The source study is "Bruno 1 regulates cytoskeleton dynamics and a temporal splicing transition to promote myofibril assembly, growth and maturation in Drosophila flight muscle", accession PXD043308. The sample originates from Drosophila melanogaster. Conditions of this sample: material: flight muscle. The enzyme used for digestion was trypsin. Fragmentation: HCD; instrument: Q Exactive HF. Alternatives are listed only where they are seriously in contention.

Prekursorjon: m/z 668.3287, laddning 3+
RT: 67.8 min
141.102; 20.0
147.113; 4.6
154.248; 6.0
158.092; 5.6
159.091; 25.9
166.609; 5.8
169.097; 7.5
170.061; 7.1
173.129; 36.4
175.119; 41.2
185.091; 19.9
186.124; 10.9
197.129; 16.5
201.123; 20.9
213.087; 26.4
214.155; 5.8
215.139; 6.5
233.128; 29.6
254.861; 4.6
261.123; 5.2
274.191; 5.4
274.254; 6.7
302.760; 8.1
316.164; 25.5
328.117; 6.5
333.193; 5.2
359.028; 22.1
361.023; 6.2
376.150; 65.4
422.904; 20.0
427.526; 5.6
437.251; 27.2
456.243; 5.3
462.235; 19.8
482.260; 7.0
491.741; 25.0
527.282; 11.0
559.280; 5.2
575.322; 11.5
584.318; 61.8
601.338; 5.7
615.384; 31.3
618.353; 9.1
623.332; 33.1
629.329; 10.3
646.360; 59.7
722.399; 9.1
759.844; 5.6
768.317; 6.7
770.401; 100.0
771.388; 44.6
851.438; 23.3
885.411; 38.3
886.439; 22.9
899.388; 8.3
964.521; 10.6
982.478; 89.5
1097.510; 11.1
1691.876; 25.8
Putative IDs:
  (+57.02)-FKELAPYDPDWFYVR | weak, 40%
  FK(+57.02)ELAPYDPDWFYVR | very weak, 35%
Neutral mass: 2001.964 Da
Ion assignments for the leading candidate:
y1 175.119
y2 274.191
y3 437.251
y4 584.318
y5 770.401
y6 885.411
y7 982.478
y7 2+ 491.741
y8 1097.510
y12 2+ 771.388
b2 333.193
b3 462.235
b4 575.322
b5 646.360
y1-NH3 158.092
b2-NH3 316.164
b5-NH3 629.329
int(AP-CO) 141.102
int(AP) 169.097
int(DP-CO) 185.091
int(DP) 213.087
int(PY-CO) 233.128
int(PY) 261.123
int(DPD) 328.117
int(PYD) 376.150
W immonium 159.091